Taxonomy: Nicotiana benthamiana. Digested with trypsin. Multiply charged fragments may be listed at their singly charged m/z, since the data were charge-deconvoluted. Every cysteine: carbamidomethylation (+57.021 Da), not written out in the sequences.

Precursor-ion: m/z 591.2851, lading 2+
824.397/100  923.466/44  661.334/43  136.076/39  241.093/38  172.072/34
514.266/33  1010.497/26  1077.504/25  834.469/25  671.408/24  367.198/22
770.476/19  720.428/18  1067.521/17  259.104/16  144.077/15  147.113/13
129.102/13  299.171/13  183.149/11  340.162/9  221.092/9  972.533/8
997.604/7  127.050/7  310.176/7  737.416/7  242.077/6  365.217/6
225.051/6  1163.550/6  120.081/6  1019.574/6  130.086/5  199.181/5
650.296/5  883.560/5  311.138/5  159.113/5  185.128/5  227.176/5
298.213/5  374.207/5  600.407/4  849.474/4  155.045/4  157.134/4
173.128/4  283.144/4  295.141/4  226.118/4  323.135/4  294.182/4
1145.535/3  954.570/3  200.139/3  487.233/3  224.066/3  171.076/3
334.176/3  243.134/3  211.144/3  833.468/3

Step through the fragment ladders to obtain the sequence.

Precursor m/z = 591.2851, charge = 2+, neutral mass = 1180.556 Da.

Here is the y series, read from the C-terminus and starting from water plus a proton (19.018):
y1 147.113: +128.095 = K
y2 310.176: +163.063 = Y
y3 367.198: +57.022 = G
y4 514.266: +147.068 = F
y5 661.334: +147.068 = F
y6 824.397: +163.063 = Y
y7 923.466: +99.069 = V
y8 1010.497: +87.031 = S
y9 1067.521: +57.024 = G
Mass difference, last y ion to MH+: 114.04 = N

Beginning at a proton (1.007), read the b ions from the N-terminus:
b2 172.072: +171.065 = a mass that would fit G + N
b3 259.104: +87.032 = S

The assignment is NGSVYFFGYK, and calculation gives its mass as 1180.555 Da.

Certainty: 99%
Peak labels: y1 = 147.11, y2 = 310.18, y3 = 367.20, y4 = 514.27, y5 = 661.33, y6 = 824.40, y7 = 923.47, y8 = 1010.50, y9 = 1067.52, b2 = 172.07, b3 = 259.10, y1-H2O = 129.10, y1-NH3 = 130.09, b2-NH3 = 155.05, b3-H2O = 241.09, b3-NH3 = 242.08, b4-H2O = 340.16, b6-H2O = 650.30, a2 = 144.08, internal-GY = 221.09, internal-YF-CO = 283.14, internal-YF = 311.14, imm F = 120.08, imm Y = 136.08